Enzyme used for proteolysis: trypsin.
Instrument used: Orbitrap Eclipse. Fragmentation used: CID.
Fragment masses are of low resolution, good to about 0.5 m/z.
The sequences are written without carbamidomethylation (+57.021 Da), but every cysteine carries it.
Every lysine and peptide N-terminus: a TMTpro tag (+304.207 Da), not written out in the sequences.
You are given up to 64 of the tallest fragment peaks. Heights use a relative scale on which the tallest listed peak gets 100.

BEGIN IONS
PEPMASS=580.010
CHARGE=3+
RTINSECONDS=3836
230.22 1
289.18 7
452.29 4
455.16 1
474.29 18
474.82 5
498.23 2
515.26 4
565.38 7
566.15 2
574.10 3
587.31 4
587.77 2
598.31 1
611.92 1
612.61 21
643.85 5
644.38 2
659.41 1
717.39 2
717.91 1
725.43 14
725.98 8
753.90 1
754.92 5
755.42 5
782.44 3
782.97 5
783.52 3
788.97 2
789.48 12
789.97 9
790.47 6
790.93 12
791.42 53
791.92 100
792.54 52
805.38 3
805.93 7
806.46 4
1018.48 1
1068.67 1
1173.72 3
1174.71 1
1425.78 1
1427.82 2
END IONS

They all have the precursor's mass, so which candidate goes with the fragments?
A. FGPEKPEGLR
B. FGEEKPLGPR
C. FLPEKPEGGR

The answer is C. Ion matches (b and y): 5 for A, 3 for B and 13 for C.

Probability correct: 0.99
Peak identities:
mz,ion
289.18,y3
515.26,y5
474.29,y6(2+)
1173.72,y8
587.31,y8(2+)
643.85,y9(2+)
452.29,b1
565.38,b2
791.42,b4
612.61,b5(2+)
725.43,b7(2+)
782.44,b9(2+)
498.23,y5-17
574.10,p-18(3+)
1174.71,y8 13C